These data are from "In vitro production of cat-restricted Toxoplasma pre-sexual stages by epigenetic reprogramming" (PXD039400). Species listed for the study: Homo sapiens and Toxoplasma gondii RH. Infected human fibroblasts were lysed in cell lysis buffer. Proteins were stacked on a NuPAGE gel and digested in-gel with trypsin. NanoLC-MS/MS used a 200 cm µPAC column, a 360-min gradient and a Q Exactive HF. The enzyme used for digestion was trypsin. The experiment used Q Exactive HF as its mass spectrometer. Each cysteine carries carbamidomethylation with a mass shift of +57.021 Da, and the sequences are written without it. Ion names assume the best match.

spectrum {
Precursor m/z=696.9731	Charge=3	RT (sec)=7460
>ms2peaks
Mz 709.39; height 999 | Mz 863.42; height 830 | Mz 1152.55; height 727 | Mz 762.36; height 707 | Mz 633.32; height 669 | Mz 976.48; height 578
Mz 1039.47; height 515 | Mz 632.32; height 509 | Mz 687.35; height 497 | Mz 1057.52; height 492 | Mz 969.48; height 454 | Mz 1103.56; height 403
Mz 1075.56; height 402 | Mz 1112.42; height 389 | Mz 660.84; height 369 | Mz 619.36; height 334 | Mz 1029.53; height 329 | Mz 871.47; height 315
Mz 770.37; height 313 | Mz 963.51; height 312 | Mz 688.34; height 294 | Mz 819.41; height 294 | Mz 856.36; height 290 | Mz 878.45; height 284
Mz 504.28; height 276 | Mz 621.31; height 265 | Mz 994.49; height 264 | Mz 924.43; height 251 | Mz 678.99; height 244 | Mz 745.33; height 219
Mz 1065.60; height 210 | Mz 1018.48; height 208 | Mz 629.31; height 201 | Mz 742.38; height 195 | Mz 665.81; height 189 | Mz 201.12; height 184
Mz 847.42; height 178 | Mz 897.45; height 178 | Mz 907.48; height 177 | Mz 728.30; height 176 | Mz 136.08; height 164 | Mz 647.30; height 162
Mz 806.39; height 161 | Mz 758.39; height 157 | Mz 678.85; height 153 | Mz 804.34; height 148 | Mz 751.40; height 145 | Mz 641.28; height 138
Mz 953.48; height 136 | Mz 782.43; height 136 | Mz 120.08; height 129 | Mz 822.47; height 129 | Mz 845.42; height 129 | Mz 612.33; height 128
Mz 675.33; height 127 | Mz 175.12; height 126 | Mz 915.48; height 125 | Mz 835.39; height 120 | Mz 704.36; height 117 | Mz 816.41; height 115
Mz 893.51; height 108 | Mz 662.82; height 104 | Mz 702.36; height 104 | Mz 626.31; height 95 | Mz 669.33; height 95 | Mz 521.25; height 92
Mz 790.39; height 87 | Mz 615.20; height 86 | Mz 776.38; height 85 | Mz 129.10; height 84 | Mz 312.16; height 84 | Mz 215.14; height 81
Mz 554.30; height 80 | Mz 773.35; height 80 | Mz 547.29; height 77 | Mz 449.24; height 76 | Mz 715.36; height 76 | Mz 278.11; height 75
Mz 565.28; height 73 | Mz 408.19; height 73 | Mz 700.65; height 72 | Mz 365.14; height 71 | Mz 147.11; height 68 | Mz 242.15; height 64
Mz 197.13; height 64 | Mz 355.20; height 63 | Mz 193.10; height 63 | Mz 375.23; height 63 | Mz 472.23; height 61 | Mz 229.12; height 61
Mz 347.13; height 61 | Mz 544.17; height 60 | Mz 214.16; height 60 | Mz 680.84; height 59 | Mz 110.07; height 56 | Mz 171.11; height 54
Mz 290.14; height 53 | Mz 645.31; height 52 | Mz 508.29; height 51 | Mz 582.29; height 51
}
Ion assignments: 120.08 Imm-F, 171.11 b2, 175.12 y1, 375.23 y3, 504.28 y4, 633.32 y5, 745.33 y6-NH3, 762.36 y6, 845.42 y7-H2O, 863.42 y7, 976.48 y8
Leading candidate: LGDDDM(ox)FSTDLTEEELSR
Conf.: good
Not ruled out: nothing close
Modifications: oxidation on M6; Chemical formula: C85H133N21O38S; Precursor mass error: +6.4 ppm; Matched intensity: 19%; Cleavages seen: 8 of 17; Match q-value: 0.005; Taxon: Toxoplasma gondii; Residues the ladder does not order: L1-G2, D3-D10, L16-S17